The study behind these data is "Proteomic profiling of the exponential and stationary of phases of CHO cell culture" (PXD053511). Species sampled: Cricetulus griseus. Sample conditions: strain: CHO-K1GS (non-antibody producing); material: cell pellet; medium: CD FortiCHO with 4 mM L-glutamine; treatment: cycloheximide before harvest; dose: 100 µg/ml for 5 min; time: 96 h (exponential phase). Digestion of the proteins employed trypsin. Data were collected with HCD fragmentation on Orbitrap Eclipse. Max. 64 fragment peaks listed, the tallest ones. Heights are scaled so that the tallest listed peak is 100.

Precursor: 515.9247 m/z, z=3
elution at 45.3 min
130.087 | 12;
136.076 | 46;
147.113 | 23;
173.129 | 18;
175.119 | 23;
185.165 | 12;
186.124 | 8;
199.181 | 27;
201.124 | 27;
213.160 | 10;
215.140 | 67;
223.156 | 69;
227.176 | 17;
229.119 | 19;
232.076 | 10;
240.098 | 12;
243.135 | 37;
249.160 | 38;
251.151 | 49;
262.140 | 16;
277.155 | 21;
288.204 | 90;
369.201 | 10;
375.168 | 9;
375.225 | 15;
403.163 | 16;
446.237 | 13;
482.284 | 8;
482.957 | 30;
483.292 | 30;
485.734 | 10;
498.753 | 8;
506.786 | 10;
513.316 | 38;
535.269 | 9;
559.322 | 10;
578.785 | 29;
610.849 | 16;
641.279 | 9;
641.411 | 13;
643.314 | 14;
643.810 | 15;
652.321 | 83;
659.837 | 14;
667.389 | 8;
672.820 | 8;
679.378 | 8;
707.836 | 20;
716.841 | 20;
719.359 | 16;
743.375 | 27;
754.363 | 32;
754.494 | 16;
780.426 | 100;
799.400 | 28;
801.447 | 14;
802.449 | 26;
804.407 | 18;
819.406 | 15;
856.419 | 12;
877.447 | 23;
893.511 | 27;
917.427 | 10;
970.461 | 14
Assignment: LEFSVNHTQDLDK, probability 99%
Modifications: none
Formula: C67H104N18O24
Monoisotopic mass: 1544.7471 Da
Precursor mass error: +3.3 ppm
Intensity explained: 27%
Bond coverage: 10 of 12
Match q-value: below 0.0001
Order not shown by the fragments: T8-D10
Fragment assignments:
652.321  y11(2+)
215.140  a2
243.135  b2
578.785  y10(2+)
147.113  y1
716.841  y12(2+)
707.836  y12-18(2+)
262.140  y2
719.359  y6
643.810  y11-17(2+)
375.225  y3
970.461  y8
643.314  y11-18(2+)
130.087  y1-17
856.419  y7
485.734  y8(2+)
535.269  y9(2+)
Another precursor seems to contribute: HITLYDIR, charge 2, m/z 515.79; its peaks: y1 175.119, b2 251.151, y2 288.204, y5 679.378, b6 743.375, y6 780.426, y7 893.511